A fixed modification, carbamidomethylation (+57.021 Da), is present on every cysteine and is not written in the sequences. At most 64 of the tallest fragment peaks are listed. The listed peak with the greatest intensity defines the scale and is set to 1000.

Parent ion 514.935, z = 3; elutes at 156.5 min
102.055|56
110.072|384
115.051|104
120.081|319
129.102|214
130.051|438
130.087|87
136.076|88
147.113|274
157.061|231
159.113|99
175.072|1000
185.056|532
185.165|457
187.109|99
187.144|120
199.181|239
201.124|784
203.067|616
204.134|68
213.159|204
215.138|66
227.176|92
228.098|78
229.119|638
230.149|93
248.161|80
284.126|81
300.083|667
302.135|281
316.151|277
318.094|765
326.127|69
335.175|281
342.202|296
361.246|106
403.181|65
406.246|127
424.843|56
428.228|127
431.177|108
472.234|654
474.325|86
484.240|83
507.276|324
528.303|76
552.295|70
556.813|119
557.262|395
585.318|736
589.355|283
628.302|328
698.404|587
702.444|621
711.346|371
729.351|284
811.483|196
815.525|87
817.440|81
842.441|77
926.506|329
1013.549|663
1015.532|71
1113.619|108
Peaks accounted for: {"y1 +K": 147.113, "y3 +GM": 335.175, "y4 +H": 472.234, "y5 +I": 585.318, "y6 +L": 698.404, "y7 +I": 811.483, "y7++": 406.246, "y8 +D": 926.506, "y9 +S": 1013.549, "y9++": 507.276, "y10++ +V": 556.813, "b2 +DS": 203.067, "b3 +D": 318.094, "b4 +L": 431.177, "y1-H2O": 129.102, "y1-NH3": 130.087, "b2-H2O": 185.056, "b3-H2O": 300.083, "a2": 175.072, "a4": 403.181, "VS-CO internal": 159.113, "LV-CO internal": 185.165, "VS internal": 187.109, "IL-CO internal": 199.181, "DL-CO internal": 201.124, "LV internal": 213.159, "IL internal": 227.176, "DL internal": 229.119, "VSD-H2O internal": 284.126, "VSD internal": 302.135, "SDL internal": 316.151, "HGM internal": 326.127, "DIL internal": 342.202, "imm(H)": 110.072}
Proposed peptides:
1) DSDLVSDILIHGMK: 99%
Modifications: none
Elemental formula: C66H111N17O23S
Theoretical neutral mass: 1541.7759 Da
Bonds covered: 11 of 13
Organism: Homo sapiens
Precursor neutral mass: 1541.783 Da
Stretches of unproven order: D1-S2, G12-M13

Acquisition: Sample from Homo sapiens. Conditions of this sample: material: cell line. The digest was prepared with trypsin. Note that fragmentation was by HCD.